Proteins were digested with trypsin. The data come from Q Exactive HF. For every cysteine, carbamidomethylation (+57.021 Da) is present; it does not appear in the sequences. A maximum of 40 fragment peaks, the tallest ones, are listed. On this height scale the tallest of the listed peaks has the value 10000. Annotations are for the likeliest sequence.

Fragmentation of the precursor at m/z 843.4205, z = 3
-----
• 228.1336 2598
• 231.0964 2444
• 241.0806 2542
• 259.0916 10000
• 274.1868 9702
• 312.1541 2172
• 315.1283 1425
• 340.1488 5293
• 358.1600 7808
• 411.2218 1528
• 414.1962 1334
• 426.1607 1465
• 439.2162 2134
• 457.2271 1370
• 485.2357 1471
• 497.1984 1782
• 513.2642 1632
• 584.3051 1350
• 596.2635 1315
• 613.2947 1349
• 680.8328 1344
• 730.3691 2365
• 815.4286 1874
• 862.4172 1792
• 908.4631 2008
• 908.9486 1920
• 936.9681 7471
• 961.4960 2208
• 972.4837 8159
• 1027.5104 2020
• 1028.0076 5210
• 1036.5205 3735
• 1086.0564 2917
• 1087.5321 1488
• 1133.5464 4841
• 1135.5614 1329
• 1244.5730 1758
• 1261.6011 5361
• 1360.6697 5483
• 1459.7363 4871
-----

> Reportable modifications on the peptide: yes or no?
No, there is none to report.

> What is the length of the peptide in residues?
Peptide length = 24 residues.

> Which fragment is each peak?
274.19 is y2+; 862.42 is y7+; 961.50 is y8+; 1133.55 is y10+; 1261.60 is y11+; 1360.67 is y12+; 680.83 is y12++; 1459.74 is y13+; 730.37 is y13++; 815.43 is y15++; 908.46 is y17++; 936.97 is y18++; 972.48 is y19++; 1036.52 is y20++; 1086.06 is y21++; 259.09 is b2+; 358.16 is b3+; 457.23 is b4+; 1244.57 is y11-NH3+; 1027.51 is y20-H2O++; 1028.01 is y20-NH3++; 241.08 is b2-H2O+; 340.15 is b3-H2O+; 439.22 is b4-H2O+; 231.10 is a2+; 228.13 is internal-VQ; 315.13 is internal-AGGE

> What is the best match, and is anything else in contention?
EEVVQAGGEAVVVQGDVTKEDDVR [firm]